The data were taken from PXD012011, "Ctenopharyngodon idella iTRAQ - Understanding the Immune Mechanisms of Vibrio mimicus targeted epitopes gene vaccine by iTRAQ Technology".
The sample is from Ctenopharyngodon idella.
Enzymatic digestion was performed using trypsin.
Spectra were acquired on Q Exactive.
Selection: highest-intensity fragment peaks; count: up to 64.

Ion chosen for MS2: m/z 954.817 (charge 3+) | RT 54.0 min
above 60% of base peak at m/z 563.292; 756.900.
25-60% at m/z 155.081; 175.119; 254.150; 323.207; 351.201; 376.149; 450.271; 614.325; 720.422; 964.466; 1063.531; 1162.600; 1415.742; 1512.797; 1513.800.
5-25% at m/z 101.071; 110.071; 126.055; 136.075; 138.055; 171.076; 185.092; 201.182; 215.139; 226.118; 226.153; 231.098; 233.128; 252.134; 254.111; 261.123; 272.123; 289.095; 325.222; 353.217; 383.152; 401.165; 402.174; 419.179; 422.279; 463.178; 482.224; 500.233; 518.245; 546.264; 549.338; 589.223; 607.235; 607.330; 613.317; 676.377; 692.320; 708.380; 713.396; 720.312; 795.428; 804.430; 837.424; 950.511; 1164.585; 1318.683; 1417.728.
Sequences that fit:
1. TSTEVLPYDSSGIPPGVVVC[Carbamidomethyl]QLPQYR (90%)
Modifications: carbamidomethylation on C20
Elemental formula: C127H200N32O41S
Monoisotopic mass: 2861.4269 Da
Explained intensity: 75%
Cleavages seen: 12 of 25
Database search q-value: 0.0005
Observed mass: 2861.429 Da
Interpreted peaks:
mz,ion
175.12,y1
563.29,y4
676.38,y5
804.43,y6
964.47,y7
1063.53,y8
1162.60,y9
1318.68,y11
1415.74,y12
708.38,y12++
1512.80,y13
756.90,y13++
419.18,b4
518.25,b5
546.26,y4-NH3
1164.59,y21-NH3++
171.08,b2-H2O
272.12,b3-H2O
401.17,b4-H2O
500.23,b5-H2O
613.32,b6-H2O
155.08,int PG
226.12,int PQ
231.10,int TE
233.13,int PY-CO
252.13,int PPG
254.15,int PGV
261.12,int PY
289.10,int C[Carbamidomethyl]Q
351.20,int PPGV
353.22,int PGVV
376.15,int PYD
450.27,int PPGVV
463.18,int PYDS
549.34,int PPGVVV
607.24,int PYDSSG
101.07,imm. Q
136.08,imm. Y
1513.80,y13 13C